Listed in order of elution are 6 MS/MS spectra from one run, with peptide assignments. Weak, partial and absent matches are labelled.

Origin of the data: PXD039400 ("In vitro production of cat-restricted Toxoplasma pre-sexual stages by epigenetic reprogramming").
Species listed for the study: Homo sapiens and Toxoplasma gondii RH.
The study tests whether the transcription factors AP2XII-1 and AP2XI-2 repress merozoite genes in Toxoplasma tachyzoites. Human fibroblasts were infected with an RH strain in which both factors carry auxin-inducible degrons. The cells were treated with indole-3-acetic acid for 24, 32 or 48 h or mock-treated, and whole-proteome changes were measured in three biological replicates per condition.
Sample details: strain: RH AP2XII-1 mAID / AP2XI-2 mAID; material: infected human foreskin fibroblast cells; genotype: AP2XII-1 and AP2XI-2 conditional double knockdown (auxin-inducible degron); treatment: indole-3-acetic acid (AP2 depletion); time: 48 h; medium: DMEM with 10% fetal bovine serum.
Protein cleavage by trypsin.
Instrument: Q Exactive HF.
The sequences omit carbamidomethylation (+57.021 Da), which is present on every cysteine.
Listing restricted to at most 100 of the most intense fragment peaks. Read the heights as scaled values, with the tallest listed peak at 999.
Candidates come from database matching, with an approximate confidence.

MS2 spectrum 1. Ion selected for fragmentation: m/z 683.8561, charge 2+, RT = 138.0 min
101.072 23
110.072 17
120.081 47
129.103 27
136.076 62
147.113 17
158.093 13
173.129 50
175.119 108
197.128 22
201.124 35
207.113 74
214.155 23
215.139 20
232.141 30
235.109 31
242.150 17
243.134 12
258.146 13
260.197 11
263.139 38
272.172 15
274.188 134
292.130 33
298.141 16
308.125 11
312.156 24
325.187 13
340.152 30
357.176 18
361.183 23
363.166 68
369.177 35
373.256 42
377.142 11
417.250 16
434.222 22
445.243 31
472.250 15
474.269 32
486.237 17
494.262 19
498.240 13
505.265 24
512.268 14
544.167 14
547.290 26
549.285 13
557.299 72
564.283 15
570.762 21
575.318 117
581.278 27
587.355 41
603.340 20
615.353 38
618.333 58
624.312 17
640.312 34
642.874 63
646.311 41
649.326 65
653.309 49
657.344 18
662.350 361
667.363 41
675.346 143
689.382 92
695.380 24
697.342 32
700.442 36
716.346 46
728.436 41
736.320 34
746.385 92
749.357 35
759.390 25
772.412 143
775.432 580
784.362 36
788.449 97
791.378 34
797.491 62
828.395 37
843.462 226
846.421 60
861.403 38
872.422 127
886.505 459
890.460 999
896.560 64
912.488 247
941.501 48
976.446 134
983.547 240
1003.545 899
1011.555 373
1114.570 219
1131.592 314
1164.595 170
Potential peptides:
1) AYQIDLSTLEGR picked at isotope +1, probability 99%
Elemental formula: C59H96N16O21
Matched intensity: 49%
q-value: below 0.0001
Protein: Cysteine repeat modular protein B (TGRH88_015880, A0A7J6KC99)
Position in protein: 3803-3814
What each peak is:
| m/z | ion |
|---|---|
| 175.12 | y(1) |
| 232.14 | y(2) |
| 361.18 | y(3) |
| 474.27 | y(4) |
| 575.32 | y(5) |
| 662.35 | y(6) |
| 775.43 | y(7) |
| 890.46 | y(8) |
| 1003.55 | y(9) |
| 1131.59 | y(10) |
| 235.11 | b(2) |
| 363.17 | b(3) |
| 158.09 | y(1)-NH3 |
| 557.30 | y(5)-H2O |
| 1114.57 | y(10)-NH3 |
| 207.11 | a(2) |
| 173.13 | internal LS-CO |
| 197.13 | internal TL-H2O |
| 201.12 | internal LS |
| 214.16 | internal QI-CO |
| 215.14 | internal TL |
| 242.15 | internal QI |
| 243.13 | internal LE |
| 292.13 | internal YQ |
| 357.18 | internal QID |
| 101.07 | Q immonium |
| 136.08 | Y immonium |

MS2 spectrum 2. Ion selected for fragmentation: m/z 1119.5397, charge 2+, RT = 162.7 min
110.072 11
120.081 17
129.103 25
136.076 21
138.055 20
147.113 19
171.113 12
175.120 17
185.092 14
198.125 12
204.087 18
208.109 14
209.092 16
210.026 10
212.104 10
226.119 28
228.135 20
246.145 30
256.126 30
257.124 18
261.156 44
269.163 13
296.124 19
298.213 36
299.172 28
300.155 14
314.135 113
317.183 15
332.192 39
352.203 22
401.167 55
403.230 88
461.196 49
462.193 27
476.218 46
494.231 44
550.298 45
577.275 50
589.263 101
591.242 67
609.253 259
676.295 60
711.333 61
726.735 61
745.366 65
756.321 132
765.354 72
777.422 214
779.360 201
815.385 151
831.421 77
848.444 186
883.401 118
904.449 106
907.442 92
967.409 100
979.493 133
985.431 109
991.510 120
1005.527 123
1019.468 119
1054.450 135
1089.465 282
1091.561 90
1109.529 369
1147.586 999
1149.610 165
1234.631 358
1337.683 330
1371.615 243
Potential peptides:
1) QPSPTDFQTSPAMAGGLFAANK picked at isotope +2, probability 60%
2) Q[Deamidated]PSPTDFQTSPAMAGGLFAANK picked at isotope +1, probability 30%
Protein: Glycosyl transferase (BN1205_010110, B9QI60)
Position in protein: 349-370
What each peak is (best match):
| m/z | ion |
|---|---|
| 147.11 | y(1) |
| 261.16 | y(2) |
| 332.19 | y(3) |
| 403.23 | y(4) |
| 550.30 | y(5) |
| 777.42 | y(8) |
| 979.49 | y(10) |
| 1147.59 | y(12) |
| 1234.63 | y(13) |
| 226.12 | b(2) |
| 129.10 | y(1)-H2O |
| 208.11 | b(2)-H2O |
| 209.09 | b(2)-NH3 |
| 296.12 | b(3)-NH3 |
| 494.23 | b(5)-NH3 |
| 609.25 | b(6)-NH3 |
| 756.32 | b(7)-NH3 |
| 883.40 | b(8)-H2O |
| 985.43 | b(9)-NH3 |
| 198.13 | a(2) |
| 1109.53 | prec-H2O²⁺ |
| 171.11 | internal GL |
| 185.09 | internal PS |
| 228.14 | internal GGL |
| 257.12 | internal AAN |
| 299.17 | internal AGGL |
| 314.14 | internal PTD |
| 401.17 | internal SPTD |
| 589.26 | internal PTDFQ |
| 120.08 | F immonium |

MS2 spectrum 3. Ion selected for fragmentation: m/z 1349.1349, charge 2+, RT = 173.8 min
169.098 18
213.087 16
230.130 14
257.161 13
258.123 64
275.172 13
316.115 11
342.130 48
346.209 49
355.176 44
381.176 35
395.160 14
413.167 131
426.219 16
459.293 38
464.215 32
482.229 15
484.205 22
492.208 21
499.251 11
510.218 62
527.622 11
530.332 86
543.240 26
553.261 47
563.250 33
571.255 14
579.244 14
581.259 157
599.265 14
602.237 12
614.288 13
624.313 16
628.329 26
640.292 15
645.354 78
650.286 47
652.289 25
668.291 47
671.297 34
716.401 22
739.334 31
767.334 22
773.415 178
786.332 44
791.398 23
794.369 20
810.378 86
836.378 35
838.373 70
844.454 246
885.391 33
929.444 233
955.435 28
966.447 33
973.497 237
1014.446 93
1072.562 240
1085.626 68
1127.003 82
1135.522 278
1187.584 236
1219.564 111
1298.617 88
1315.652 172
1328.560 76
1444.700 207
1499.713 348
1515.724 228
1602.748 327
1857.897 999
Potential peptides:
1) AWPAPDEAPSASAEQDVEAGADALAQK picked at isotope +2, probability 99%
Elemental formula: C115H175N31O44
Matched intensity: 80%
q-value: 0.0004
Protein: Aromatic and large neutral amino acid transporter 5-3 (ApiAT5-3, A0A7J6K338)
Position in protein: 280-306
What each peak is:
| m/z | ion |
|---|---|
| 275.17 | y(2) |
| 346.21 | y(3) |
| 459.29 | y(4) |
| 530.33 | y(5) |
| 645.35 | y(6) |
| 716.40 | y(7) |
| 773.42 | y(8) |
| 844.45 | y(9) |
| 973.50 | y(10) |
| 1072.56 | y(11) |
| 1187.58 | y(12) |
| 1315.65 | y(13) |
| 1444.70 | y(14) |
| 1515.72 | y(15) |
| 1602.75 | y(16) |
| 1857.90 | y(19) |
| 929.44 | y(19)²⁺ |
| 1135.52 | y(23)²⁺ |
| 1219.56 | y(25)²⁺ |
| 258.12 | b(2) |
| 355.18 | b(3) |
| 426.22 | b(4) |
| 767.33 | b(7) |
| 838.37 | b(8) |
| 257.16 | y(2)-H2O |
| 628.33 | y(6)-NH3 |
| 1298.62 | y(13)-NH3 |
| 1127.00 | y(23)-NH3²⁺ |
| 230.13 | a(2) |
| 810.38 | a(8) |
| 169.10 | internal PA |
| 213.09 | internal PD |
| 316.12 | internal DEA |
| 342.13 | internal PDE |
| 381.18 | internal PAPD |
| 413.17 | internal APDE |
| 510.22 | internal PAPDE |
| 543.24 | internal PSASAE |
| 581.26 | internal PAPDEA |

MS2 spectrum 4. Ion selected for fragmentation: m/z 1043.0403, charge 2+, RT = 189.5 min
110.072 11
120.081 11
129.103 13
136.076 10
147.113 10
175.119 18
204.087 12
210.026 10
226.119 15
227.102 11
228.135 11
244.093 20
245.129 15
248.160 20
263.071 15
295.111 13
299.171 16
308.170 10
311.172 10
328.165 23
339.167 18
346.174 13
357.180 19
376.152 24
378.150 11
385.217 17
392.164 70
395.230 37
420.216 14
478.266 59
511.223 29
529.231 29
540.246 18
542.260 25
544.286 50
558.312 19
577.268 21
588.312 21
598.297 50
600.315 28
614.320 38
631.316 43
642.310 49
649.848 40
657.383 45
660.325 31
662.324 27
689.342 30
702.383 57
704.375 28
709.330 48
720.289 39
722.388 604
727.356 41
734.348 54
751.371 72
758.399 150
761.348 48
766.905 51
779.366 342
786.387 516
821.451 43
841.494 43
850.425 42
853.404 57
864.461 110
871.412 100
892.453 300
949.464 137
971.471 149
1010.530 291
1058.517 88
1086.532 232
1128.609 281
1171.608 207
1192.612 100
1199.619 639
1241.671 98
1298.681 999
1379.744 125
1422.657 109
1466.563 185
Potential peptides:
1) GPSSEALHIGHLVPFM[Oxidation]FTK picked at isotope +1, probability 98%
Elemental formula: C96H146N24O26S
Matched intensity: 62%
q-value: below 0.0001
What each peak is:
| m/z | ion |
|---|---|
| 147.11 | y(1) |
| 248.16 | y(2) |
| 395.23 | y(3) |
| 542.26 | y(4) |
| 689.34 | y(5) |
| 786.39 | y(6) |
| 1192.61 | y(10) |
| 529.23 | b(6) |
| 642.31 | b(7) |
| 779.37 | b(8) |
| 892.45 | b(9) |
| 949.46 | b(10) |
| 1086.53 | b(11) |
| 1199.62 | b(12) |
| 600.32 | b(12)²⁺ |
| 1298.68 | b(13) |
| 649.85 | b(13)²⁺ |
| 129.10 | y(1)-H2O |
| 478.27 | y(4)-CH4SO |
| 722.39 | y(6)-CH4SO |
| 821.45 | y(7)-CH4SO |
| 511.22 | b(6)-H2O |
| 761.35 | b(8)-H2O |
| 751.37 | a(8) |
| 864.46 | a(9) |
| 245.13 | internal PF |
| 295.11 | internal FM[Oxidation] |
| 308.17 | internal HIG |
| 392.16 | internal PFM[Oxidation] |
| 110.07 | H immonium |
| 120.08 | F immonium |

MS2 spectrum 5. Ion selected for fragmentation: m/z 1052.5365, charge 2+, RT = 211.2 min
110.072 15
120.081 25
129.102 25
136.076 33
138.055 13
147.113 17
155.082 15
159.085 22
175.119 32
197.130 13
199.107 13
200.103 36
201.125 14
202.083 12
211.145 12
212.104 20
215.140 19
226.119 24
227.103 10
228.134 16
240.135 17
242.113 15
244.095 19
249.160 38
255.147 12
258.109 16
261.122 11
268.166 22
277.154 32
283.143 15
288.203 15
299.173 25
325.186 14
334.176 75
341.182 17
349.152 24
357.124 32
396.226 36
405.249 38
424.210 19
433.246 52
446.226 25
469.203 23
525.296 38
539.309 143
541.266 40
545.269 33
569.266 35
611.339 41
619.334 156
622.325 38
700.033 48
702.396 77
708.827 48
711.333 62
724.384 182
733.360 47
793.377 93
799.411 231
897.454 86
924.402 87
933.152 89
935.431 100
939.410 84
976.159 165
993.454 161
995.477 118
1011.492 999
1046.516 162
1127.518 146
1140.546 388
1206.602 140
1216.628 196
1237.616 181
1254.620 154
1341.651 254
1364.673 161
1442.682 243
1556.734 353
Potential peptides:
1) LYGVIN[Deamidated]TSLEPDNSYFLR picked at isotope +2, probability 80%
2) something unlisted, probability 20%
What each peak is:
| m/z | ion |
|---|---|
| 175.12 | y(1) |
| 288.20 | y(2) |
| 799.41 | y(6) |
| 1011.49 | y(8) |
| 1556.73 | y(13) |
| 277.15 | b(2) |
| 334.18 | b(3) |
| 433.25 | b(4) |
| 249.16 | a(2) |
| 405.25 | a(4) |
| 120.08 | F immonium |
| 136.08 | Y immonium |

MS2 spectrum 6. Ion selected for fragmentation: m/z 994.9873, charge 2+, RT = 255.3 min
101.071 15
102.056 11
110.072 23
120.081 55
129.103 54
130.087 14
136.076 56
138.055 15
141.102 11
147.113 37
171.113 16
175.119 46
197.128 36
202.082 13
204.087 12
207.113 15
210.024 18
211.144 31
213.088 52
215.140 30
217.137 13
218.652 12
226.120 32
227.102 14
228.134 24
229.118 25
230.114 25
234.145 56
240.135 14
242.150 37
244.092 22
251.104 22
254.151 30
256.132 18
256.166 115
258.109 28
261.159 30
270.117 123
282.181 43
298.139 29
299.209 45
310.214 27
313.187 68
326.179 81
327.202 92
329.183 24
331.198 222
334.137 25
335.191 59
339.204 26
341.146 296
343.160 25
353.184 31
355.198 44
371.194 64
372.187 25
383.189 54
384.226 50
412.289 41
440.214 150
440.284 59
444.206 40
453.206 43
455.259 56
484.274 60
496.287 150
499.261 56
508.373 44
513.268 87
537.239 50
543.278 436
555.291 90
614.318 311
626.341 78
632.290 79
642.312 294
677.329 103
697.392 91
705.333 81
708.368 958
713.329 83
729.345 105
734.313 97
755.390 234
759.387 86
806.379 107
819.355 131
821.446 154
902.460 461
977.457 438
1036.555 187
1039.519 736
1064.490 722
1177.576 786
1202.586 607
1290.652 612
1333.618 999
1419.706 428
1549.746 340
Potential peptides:
1) LTPDQVMYHFISGYTSK picked at isotope +2, probability 90%
2) LTPDQ[Deamidated]VMYHFISGYTSK picked at isotope +1, probability 5%
Elemental formula: C91H135N21O27S
Matched intensity: 33%
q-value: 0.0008
What each peak is (best match):
| m/z | ion |
|---|---|
| 147.11 | y(1) |
| 234.15 | y(2) |
| 335.19 | y(3) |
| 642.31 | y(6) |
| 755.39 | y(7) |
| 902.46 | y(8) |
| 1039.52 | y(9) |
| 1202.59 | y(10) |
| 1333.62 | y(11) |
| 215.14 | b(2) |
| 129.10 | y(1)-H2O |
| 130.09 | y(1)-NH3 |
| 197.13 | b(2)-H2O |
| 341.15 | internal PDQ |
| 343.16 | internal DQV |
| 440.21 | internal PDQV |
| 734.31 | internal PDQVMY |
| 101.07 | Q immonium |
| 110.07 | H immonium |
| 120.08 | F immonium |
| 136.08 | Y immonium |